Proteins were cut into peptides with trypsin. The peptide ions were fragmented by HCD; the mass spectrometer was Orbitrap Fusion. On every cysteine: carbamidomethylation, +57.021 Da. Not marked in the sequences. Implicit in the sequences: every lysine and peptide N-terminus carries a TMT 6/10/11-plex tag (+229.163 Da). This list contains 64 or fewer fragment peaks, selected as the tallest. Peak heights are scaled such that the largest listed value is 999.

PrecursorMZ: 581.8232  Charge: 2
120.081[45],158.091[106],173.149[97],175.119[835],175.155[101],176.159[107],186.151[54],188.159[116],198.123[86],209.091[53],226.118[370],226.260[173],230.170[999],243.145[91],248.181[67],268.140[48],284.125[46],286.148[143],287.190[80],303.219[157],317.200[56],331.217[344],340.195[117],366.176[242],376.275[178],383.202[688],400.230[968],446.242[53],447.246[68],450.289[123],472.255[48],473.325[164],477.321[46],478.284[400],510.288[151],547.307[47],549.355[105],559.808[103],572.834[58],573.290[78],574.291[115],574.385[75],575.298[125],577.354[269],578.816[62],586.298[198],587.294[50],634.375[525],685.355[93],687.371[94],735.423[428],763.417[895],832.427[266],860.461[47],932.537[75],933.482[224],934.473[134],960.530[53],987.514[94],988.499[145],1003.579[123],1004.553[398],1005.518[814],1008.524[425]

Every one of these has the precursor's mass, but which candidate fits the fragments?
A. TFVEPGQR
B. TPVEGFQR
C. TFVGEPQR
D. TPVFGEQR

Choice C, TFVGEPQR. Matched b and y ions per candidate: 8 for A, 4 for B, 11 for C and 4 for D.

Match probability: 99%
Matched peaks:
| m/z | ion |
|---|---|
| 120.081 | imm. F |
| 158.091 | y1-NH3 |
| 175.119 | y1 |
| 198.123 | int. PQ-CO |
| 226.118 | int. PQ |
| 230.170 | cleaved tag |
| 284.125 | int. GEP |
| 286.148 | y2-NH3 |
| 303.219 | a1 |
| 331.217 | b1 |
| 383.202 | y3-NH3 |
| 400.230 | y3 |
| 450.289 | a2 |
| 478.284 | b2 |
| 549.355 | a3 |
| 577.354 | b3 |
| 586.298 | y5 |
| 634.375 | b4 |
| 685.355 | y6 |
| 735.423 | a5 |
| 763.417 | b5 |
| 832.427 | y7 |
| 860.461 | b6 |